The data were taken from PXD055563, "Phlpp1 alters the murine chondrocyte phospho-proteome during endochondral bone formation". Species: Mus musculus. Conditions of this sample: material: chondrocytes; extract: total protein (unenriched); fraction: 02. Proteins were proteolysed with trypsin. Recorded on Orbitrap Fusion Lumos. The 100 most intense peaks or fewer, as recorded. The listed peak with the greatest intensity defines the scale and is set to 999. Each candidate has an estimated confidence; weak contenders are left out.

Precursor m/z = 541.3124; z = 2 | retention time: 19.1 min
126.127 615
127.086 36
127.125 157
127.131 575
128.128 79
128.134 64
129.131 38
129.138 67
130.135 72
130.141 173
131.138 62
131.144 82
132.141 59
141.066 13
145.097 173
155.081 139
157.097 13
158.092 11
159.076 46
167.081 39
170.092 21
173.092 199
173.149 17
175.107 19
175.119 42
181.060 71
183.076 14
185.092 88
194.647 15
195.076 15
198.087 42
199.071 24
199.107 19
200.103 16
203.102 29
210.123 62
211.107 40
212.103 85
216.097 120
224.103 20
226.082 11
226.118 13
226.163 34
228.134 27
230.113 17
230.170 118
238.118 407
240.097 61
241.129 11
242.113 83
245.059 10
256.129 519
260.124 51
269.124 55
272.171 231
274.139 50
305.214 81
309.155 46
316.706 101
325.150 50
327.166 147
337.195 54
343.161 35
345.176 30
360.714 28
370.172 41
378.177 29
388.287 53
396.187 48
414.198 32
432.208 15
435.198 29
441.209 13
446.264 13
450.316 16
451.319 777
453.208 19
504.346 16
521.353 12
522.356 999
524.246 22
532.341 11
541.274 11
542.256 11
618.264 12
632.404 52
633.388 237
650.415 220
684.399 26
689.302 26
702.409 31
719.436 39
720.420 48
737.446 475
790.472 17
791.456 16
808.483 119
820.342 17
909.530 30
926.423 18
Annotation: [(451.319, "y1"), (522.356, "y2"), (650.415, "y3"), (737.446, "y4"), (808.483, "y5"), (909.530, "y6"), (173.092, "b2"), (274.139, "b3"), (345.176, "b4"), (432.208, "b5"), (504.346, "y2-18"), (632.404, "y3-18"), (633.388, "y3-17"), (719.436, "y4-18"), (720.420, "y4-17"), (360.714, "y4-17^2"), (790.472, "y5-18"), (791.456, "y5-17"), (446.264, "y6-18^2"), (155.081, "b2-18"), (256.129, "b3-18"), (327.166, "b4-18"), (414.198, "b5-18"), (145.097, "a2"), (141.066, "internal AS-18"), (159.076, "internal AS"), (175.107, "internal TT-28"), (185.092, "internal TT-18"), (198.087, "internal SQ-18"), (200.103, "internal QA"), (203.102, "internal TT"), (216.097, "internal SQ"), (242.113, "internal TAS-18"), (260.124, "internal TAS"), (305.214, "whole tag"), (126.127, "reporter ion"), (127.125, "reporter ion"), (127.131, "reporter ion"), (128.128, "reporter ion"), (128.134, "reporter ion"), (129.131, "reporter ion"), (129.138, "reporter ion"), (130.135, "reporter ion"), (130.141, "reporter ion"), (131.138, "reporter ion"), (131.144, "reporter ion"), (132.141, "reporter ion")]
Best hit: ATTASQAK(tmtpro) (almost certain)
Molecular formula: C39[13C]7H81N11[15N]2O16
Matched intensity: 76%
Bonds covered: 6 of 7
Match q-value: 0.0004
Taxon: Mus musculus
Precursor neutral mass: 1080.610 Da